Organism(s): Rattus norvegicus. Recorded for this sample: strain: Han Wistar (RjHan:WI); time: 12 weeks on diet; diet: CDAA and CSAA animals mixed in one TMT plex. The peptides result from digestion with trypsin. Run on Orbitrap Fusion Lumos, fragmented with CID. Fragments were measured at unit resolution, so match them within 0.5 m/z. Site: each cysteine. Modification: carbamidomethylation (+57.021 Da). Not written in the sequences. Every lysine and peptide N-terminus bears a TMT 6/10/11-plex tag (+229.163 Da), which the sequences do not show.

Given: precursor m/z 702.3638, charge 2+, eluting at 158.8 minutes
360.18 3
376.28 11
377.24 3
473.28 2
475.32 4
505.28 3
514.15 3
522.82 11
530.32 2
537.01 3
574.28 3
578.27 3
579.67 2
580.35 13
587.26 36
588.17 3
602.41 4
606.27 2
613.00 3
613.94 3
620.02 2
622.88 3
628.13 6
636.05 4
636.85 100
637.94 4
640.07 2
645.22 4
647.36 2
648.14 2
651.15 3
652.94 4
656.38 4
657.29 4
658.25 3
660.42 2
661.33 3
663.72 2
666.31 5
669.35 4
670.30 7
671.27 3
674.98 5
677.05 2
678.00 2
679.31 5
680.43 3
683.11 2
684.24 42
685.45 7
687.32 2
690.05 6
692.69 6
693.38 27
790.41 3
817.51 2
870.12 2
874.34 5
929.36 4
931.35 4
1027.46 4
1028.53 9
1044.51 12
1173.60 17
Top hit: NETGGGEGIEVL 99%
Chemical formula: C56[13C]4H99N14[15N]O23 | Calculated mass: 1402.7143 Da | Explained intensity: 18% | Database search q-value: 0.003 | Protein: Phosphatidylinositol transfer protein beta isoform (Pitpnb, P53812) | Location: 32-43 | Residues the ladder does not order: N1-T3, G4-E7, G8-I9, V11-L12
Fragment assignments:
693.38,precursor-18(2+)
1173.60,b10
1044.51,b9
670.30,b5-18
874.34,b7
1027.46,b9-17
360.18,y3
574.28,b3
660.42,a5
530.32,y5